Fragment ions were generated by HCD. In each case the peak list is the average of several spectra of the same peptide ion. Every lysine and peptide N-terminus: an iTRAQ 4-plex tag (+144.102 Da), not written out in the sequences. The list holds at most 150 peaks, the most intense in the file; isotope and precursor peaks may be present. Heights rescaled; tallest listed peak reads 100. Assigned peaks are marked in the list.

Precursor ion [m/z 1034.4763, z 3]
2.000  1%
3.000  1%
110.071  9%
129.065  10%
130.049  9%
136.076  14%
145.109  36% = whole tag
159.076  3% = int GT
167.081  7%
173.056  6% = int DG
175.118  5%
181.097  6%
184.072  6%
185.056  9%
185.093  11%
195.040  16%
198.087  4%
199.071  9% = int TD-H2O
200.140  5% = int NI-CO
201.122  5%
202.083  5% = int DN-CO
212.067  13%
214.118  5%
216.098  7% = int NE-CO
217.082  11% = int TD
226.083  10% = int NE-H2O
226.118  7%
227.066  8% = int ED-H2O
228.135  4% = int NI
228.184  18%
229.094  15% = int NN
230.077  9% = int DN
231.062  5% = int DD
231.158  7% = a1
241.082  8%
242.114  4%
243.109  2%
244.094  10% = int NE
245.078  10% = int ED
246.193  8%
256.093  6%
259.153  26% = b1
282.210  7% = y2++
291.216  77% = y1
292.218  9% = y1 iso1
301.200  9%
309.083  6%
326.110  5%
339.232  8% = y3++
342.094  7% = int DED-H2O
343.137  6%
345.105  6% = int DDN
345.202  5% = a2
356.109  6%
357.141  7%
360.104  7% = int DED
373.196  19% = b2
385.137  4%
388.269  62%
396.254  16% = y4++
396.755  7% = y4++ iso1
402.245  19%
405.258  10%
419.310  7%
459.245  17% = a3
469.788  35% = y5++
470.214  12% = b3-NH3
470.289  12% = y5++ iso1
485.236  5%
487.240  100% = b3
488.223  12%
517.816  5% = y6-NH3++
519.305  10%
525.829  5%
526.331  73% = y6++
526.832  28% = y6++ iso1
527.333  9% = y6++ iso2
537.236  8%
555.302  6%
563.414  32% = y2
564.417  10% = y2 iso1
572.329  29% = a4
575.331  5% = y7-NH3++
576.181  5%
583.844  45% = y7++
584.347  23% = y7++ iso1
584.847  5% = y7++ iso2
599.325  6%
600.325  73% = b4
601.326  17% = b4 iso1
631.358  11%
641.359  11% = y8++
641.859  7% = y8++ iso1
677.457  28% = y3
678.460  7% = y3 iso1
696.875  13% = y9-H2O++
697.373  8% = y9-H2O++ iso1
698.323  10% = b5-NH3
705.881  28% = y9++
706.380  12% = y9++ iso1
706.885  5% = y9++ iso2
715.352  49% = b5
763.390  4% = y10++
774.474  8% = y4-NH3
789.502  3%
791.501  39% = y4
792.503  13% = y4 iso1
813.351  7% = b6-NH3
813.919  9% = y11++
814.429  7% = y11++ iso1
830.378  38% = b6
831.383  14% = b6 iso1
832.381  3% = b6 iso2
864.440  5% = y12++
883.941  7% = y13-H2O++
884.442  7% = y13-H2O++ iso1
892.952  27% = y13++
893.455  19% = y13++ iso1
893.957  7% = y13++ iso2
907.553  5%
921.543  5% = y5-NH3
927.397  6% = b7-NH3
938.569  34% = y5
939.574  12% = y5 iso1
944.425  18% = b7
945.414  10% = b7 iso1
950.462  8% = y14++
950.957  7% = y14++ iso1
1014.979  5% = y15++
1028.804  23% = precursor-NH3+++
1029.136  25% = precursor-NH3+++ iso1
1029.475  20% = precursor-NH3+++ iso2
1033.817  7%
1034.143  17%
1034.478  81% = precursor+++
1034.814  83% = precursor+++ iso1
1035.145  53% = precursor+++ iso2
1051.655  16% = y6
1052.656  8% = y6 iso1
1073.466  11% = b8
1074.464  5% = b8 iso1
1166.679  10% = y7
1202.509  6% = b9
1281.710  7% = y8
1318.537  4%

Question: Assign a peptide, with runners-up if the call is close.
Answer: {"NNNIDDNEEDGTTDEDDLFNNKK": "99%"}